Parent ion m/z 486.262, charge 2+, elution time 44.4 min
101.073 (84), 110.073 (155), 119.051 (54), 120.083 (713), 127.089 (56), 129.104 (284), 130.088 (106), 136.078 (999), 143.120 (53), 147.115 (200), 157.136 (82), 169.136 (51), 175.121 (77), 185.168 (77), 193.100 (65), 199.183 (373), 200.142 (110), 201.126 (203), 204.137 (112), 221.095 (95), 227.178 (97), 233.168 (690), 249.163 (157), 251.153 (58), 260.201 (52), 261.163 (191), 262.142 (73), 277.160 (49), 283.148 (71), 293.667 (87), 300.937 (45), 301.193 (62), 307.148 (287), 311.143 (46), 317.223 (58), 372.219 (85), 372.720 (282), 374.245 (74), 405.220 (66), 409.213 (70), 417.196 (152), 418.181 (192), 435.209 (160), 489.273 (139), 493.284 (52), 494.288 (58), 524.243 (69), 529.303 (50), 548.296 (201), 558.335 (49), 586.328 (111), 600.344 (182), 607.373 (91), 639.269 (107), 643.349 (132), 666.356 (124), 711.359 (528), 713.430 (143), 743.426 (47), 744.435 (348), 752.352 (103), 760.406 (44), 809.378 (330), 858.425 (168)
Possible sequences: {"LFYIQC(cam)K": "99%"}
Molecular formula: C46H70N10O11S
Backbone bonds with an ion: 6 of 6
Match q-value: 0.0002
Measured neutral mass: 970.509 Da
Stretches of unproven order: none
Ions assigned: 147.115 [y1], 307.148 [y2], 435.209 [y3], 548.296 [y4], 711.359 [y5], 858.425 [y6], 261.163 [b2], 129.104 [y1-H2O], 130.088 [y1-NH3], 417.196 [y3-H2O], 418.181 [y3-NH3], 233.168 [a2], 249.163 [int. YI-CO], 277.160 [int. YI], 283.148 [int. FY-CO], 311.143 [int. FY], 405.220 [int. YIQ], 101.073 [Imm-Q], 120.083 [Imm-F], 136.078 [Imm-Y]
Apparently also in the isolation window: YGLDDFDK/2 at m/z 486.73, with 221.095 [b2], 262.142 [y2], 409.213 [y3], 524.243 [y4], 639.269 [y5], 752.352 [y6], 809.378 [y7]

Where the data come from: Cleavage enzyme: trypsin. The spectra come from Q Exactive HF-X, and fragmentation was by HCD.